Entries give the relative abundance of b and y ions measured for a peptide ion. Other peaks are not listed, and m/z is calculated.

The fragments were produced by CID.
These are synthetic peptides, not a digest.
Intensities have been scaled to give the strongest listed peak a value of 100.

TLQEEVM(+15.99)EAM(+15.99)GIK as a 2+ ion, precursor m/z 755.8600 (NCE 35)
```
(317.22 11) y3
(343.20 3) b3
(464.25 15) y4
(472.24 6) b4
(520.24 15) y9²⁺
(535.29 12) y5
(584.76 2) y10²⁺
(601.28 10) b5
(648.79 56) y11²⁺
(664.33 22) y6
(700.35 14) b6
(705.34 1) y12²⁺
(811.37 41) y7
(847.39 9) b7
(910.44 29) y8
(976.43 7) b8
(1039.48 20) y9
(1047.47 10) b9
(1168.52 28) y10
(1194.50 13) b10
(1251.52 5) b11
(1296.58 6) y11
(1364.61 100) b12
```

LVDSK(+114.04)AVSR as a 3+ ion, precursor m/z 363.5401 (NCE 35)
```
(175.12 9) y1
(181.11 3) y3²⁺
(213.16 30) b2
(216.63 3) y4²⁺
(262.15 27) y2
(328.19 9) b3
(329.18 16) b5²⁺
(337.70 4) y5²⁺
(381.22 16) y6²⁺
(414.23 12) b7²⁺
(415.22 4) b4
(432.26 36) y4
(438.73 100) y7²⁺
(457.75 2) b8²⁺
(488.26 25) y8²⁺
(657.36 1) b5
(728.39 3) b6
```

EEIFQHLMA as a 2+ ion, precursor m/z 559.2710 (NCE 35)
```
(221.10 10) y2
(259.09 9) b2
(300.15 1) y5²⁺
(334.18 4) y3
(372.18 8) b3
(373.69 9) y6²⁺
(430.23 9) y7²⁺
(449.23 11) b7²⁺
(471.24 21) y4
(494.75 6) y8²⁺
(514.75 100) b8²⁺
(519.24 8) b4
(599.30 32) y5
(647.30 3) b5
(746.37 49) y6
(784.36 3) b6
(859.45 15) y7
(897.45 14) b7
(988.49 2) y8
(1028.49 2) b8
```

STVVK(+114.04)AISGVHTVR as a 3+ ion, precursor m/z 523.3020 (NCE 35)
```
(175.12 3) y1
(189.09 5) b2
(256.65 9) y4²⁺
(274.19 2) y2
(288.16 6) b3
(306.18 2) y5²⁺
(315.18 2) b5²⁺
(334.70 13) y6²⁺
(375.24 11) y3
(378.21 23) y7²⁺
(387.22 5) b4
(407.25 2) b7²⁺
(434.75 14) y8²⁺
(450.76 1) b8²⁺
(470.27 38) y9²⁺
(479.27 8) b9²⁺
(512.29 29) y4
(591.34 53) y10²⁺
(597.34 4) b11²⁺
(611.36 6) y5
(629.36 6) b5
(640.88 67) y11²⁺
(647.86 3) b12²⁺
(668.38 6) y6
(690.41 100) y12²⁺
(700.40 5) b6
(740.93 2) y13²⁺
(755.42 13) y7
(813.48 4) b7
(868.50 4) y8
(900.51 5) b8
(939.54 5) y9
```

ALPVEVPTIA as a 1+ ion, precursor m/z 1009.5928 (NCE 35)
```
(401.24 10) y4
(500.31 1) y5
(510.29 3) b5
(609.36 50) b6
(629.35 2) y6
(706.41 2) b7
(807.46 5) b8
(825.47 15) y8
(920.55 100) b9
```

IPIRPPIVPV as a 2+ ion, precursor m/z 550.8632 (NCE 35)
```
(215.14 49) y2
(314.21 4) y3
(443.80 8) b8²⁺
(480.33 7) b4
(492.32 12) b9²⁺
(494.32 10) y9²⁺
(621.40 6) y6
(777.50 1) y7
(787.52 7) b7
(886.59 100) b8
(890.58 3) y8
```

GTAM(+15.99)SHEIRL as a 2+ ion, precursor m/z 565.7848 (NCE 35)
```
(230.11 7) b3
(288.20 37) y2
(334.20 7) y5²⁺
(377.15 10) b4
(377.71 7) y6²⁺
(401.29 87) y3
(422.19 7) b8²⁺
(451.23 43) y7²⁺
(464.18 33) b5
(486.75 100) y8²⁺
(500.24 100) b9²⁺
(530.33 63) y4
(537.27 47) y9²⁺
(601.24 20) b6
(667.39 77) y5
(730.28 47) b7
(754.42 67) y6
(843.37 23) b8
(901.46 20) y7
(972.49 10) y8
(999.47 7) b9
```